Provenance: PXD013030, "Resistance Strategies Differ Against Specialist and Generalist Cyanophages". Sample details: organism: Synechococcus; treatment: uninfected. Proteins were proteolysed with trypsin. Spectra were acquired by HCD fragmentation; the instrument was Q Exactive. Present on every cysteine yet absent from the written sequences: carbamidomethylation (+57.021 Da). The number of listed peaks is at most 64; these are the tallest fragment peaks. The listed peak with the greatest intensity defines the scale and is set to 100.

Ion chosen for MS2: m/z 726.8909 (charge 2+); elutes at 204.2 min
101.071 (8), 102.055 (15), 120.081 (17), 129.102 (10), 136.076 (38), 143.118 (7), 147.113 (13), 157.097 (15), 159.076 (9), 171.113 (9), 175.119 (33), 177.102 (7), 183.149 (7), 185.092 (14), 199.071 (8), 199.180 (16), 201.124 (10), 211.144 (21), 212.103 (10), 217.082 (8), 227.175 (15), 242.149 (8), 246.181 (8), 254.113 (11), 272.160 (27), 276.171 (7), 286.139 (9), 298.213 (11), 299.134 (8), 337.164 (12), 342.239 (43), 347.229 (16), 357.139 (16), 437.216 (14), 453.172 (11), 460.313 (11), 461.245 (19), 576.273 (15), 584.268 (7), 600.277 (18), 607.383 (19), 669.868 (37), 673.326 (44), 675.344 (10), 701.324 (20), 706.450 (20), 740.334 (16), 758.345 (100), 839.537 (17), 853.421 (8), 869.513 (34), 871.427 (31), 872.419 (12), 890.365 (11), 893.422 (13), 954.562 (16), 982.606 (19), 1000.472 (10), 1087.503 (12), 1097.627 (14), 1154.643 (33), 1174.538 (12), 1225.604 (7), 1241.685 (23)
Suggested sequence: GGPSGDLYVFLTVK, 0.99
Modified residues: none; Calculated monoisotopic mass: 1451.7660 Da; Bonds covered: 12 of 13; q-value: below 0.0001; Neutral mass: 1451.767 Da; Order taken from the database: none
Peak labels:
- imm F, 120.081
- y1-H2O, 129.102
- imm Y, 136.076
- y1, 147.113
- b3, 212.103
- y2, 246.181
- int. GDL, 286.139
- b4, 299.134
- y3, 347.229
- int. PSGD, 357.139
- b6-H2O, 453.172
- y4, 460.313
- b7, 584.268
- y5, 607.383
- y12++, 669.868
- y6, 706.450
- y7, 869.513
- y8, 982.606
- y9, 1097.627
- y10, 1154.643
- y11, 1241.685
Apparently also in the isolation window: AGISAGDCASLSSEIGTYFDR/3 at m/z 726.33, with y1 175.119, b3 242.149, y3 437.216, y4 600.277, y5 701.324, y6 758.345, y7 871.427, b10 890.365, y8 1000.472, y9 1087.503, y10 1174.538